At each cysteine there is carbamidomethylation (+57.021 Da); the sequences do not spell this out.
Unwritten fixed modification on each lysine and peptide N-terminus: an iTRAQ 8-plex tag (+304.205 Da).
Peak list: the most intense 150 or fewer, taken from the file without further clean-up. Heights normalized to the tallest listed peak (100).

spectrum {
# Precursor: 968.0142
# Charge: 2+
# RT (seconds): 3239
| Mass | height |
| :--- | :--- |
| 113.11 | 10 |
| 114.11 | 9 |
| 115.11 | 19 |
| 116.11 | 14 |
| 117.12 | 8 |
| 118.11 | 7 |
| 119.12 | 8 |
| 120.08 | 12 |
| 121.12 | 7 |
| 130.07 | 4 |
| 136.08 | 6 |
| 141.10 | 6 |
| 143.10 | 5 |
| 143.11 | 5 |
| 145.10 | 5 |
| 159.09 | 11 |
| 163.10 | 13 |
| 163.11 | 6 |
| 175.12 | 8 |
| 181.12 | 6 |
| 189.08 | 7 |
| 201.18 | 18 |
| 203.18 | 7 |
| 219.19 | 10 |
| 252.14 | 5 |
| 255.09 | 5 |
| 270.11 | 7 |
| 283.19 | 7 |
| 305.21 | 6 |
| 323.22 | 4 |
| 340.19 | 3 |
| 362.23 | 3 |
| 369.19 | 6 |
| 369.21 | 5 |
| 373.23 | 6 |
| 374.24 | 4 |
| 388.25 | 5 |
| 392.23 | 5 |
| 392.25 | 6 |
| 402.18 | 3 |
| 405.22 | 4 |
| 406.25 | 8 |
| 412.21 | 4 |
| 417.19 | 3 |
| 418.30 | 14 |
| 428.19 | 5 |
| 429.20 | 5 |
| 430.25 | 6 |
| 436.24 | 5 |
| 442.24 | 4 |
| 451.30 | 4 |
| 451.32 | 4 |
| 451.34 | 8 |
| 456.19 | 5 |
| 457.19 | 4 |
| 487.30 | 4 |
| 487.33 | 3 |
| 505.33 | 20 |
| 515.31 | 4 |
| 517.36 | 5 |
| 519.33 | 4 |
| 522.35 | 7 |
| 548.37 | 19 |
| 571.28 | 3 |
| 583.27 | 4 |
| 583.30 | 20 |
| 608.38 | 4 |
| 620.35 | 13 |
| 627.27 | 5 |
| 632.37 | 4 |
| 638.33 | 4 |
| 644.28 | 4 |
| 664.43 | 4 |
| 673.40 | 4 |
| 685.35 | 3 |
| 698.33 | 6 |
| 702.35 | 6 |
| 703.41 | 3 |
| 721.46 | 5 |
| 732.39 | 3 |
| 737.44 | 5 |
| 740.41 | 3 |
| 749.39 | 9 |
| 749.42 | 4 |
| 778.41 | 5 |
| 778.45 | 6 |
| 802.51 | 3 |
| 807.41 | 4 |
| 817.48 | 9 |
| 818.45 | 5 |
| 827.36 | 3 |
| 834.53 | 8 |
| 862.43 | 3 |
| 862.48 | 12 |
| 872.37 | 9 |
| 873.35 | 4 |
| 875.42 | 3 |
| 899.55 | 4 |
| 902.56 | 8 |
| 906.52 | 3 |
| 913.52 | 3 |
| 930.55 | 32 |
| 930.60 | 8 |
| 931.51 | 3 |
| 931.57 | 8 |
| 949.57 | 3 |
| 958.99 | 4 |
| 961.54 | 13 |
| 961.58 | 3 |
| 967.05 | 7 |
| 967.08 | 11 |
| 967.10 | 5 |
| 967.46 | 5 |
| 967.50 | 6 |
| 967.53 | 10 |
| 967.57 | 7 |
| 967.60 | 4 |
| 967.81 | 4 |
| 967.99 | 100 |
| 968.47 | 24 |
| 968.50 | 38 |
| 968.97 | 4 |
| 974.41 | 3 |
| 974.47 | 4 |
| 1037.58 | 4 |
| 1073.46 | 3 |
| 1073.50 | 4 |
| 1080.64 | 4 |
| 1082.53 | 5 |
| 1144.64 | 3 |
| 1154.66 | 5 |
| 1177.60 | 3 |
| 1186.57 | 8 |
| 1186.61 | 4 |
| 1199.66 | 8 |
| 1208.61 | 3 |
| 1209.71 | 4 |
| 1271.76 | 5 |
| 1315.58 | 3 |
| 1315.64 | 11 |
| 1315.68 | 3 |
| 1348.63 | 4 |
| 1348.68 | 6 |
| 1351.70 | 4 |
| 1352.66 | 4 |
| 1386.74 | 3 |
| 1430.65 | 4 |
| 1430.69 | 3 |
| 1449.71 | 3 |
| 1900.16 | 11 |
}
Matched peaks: 113.11 [reporter], 114.11 [reporter], 115.11 [reporter], 116.11 [reporter], 117.12 [reporter], 118.11 [reporter], 119.12 [reporter], 121.12 [reporter], 175.12 [y1], 305.21 [intact tag], 436.24 [y3], 505.33 [b2], 583.30 [y4], 620.35 [b3], 698.33 [y5], 749.39 [b4], 827.36 [y6], 862.48 [b5], 958.99 [p-H2O++], 961.54 [b6], 967.99 [p++], 968.50 [p++ M+1], 1073.50 [y8], 1186.61 [y9], 1315.64 [y10], 1430.65 [y11]
Match: SLDELVFEDFNFR
Probability correct: 0.99
Molecular formula: C82[13C]7H131N20[15N]O27
Calculated mass: 1933.9728 Da
Precursor error: +21.2 ppm
Share of listed intensity explained: 33%
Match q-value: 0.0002

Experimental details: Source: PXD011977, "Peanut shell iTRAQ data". Organism(s): Arachis hypogaea. Experimental condition: run type: fraction series; material: shell; extract: high-pH reversed-phase peptide fraction; itraq channels: mixed treatment conditions. Cleaved with trypsin. Measurements were performed with TripleTOF 5600 as the instrument.